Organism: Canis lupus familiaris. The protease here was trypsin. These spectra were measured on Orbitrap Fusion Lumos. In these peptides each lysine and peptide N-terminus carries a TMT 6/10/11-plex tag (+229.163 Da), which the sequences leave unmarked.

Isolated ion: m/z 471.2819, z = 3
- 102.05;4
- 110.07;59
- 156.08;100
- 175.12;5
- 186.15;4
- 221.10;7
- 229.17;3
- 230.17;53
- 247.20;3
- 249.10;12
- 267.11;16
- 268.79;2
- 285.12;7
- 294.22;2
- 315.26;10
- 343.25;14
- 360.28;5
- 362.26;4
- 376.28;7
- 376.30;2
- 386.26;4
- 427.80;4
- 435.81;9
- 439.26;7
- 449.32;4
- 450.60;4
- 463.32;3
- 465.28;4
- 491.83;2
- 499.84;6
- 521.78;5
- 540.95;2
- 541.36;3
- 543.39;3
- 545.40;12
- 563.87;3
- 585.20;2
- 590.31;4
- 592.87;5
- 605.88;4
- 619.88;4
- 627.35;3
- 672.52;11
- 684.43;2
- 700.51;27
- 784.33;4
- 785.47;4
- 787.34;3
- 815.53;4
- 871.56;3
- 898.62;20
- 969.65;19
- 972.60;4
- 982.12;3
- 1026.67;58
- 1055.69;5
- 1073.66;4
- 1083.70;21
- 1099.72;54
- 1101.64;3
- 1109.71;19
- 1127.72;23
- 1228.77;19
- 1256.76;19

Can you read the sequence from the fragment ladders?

The precursor at m/z 471.2819 with charge 3+ has a neutral mass of 1410.824 Da.

b series, read from the N-terminus, beginning at a proton (1.007):
b1 343.25: +342.24 = L/I with the terminal +229.16
b2 700.51: +357.26 = K(+229.16)
b4 898.62: +198.11 = tentatively P + T, order unknown
b5 969.65: +71.03 = A
b6 1026.67: +57.02 = G
b7 1127.72: +101.05 = T
b8 1256.76: +129.04 = E
Delta (MH+ - H2O - last b): 137.06 = H

These singly charged ions give only part of the sequence: LK[gap 198.11]AGTEH. L stands for leucine or isoleucine, which have the same mass.

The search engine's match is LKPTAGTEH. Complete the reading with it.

Gap 198.11 -> PT (198.100)
Calculated mass 1410.824 Da; observed 1410.824 Da.

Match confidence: 0.99
Ions assigned: Imm-E = 102.05 | Imm-H = 110.07 | y1 = 156.08 | whole tag = 230.17 | y2-H2O = 267.11 | y2 = 285.12 | a1 = 315.26 | b1 = 343.25 | p-H2O 3+ = 465.28 | b8-H2O 2+ = 619.88 | a2 = 672.52 | b2 = 700.51 | b4 = 898.62 | b5 = 969.65 | b6 = 1026.67 | a7 = 1099.72 | b7-H2O = 1109.71 | b7 = 1127.72 | a8 = 1228.77 | b8 = 1256.76